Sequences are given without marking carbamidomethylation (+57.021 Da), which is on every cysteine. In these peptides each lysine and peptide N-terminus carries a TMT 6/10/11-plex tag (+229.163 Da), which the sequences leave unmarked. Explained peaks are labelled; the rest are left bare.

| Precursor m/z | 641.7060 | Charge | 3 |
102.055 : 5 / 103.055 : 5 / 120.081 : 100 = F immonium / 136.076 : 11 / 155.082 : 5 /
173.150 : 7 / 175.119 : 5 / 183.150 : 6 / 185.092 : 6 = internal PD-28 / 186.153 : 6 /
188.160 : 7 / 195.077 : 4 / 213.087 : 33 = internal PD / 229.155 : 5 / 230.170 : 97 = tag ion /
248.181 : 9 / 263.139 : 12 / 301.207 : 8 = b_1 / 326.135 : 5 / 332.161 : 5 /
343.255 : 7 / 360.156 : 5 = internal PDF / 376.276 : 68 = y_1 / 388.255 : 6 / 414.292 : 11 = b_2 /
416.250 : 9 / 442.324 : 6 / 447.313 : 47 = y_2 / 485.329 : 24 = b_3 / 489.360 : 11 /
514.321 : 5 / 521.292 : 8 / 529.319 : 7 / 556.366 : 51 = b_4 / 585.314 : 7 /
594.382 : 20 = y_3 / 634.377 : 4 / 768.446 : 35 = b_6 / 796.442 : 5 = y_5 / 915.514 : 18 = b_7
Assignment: ALAAPDFLVSDFAK, 99%
Elemental formula: C85[13C]8H145N17[15N]2O24
Precursor mass error: +2.2 ppm
Matched intensity: 76%
Bond coverage: 10 of 13
Protein: E1 ubiquitin-activating enzyme (EMIHUDRAFT_467973, R1FAV3)
Protein positions: 274-287
Observed mass: 1922.096 Da
Termini: one end was not made by the enzyme
Residues the ladder does not order: P5-D6, L8-V9, S10-D11

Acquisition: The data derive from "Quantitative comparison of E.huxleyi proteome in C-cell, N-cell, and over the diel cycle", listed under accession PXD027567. Species sampled: Emiliania huxleyi. The protease here was trypsin. Run on Q Exactive HF, fragmented with HCD.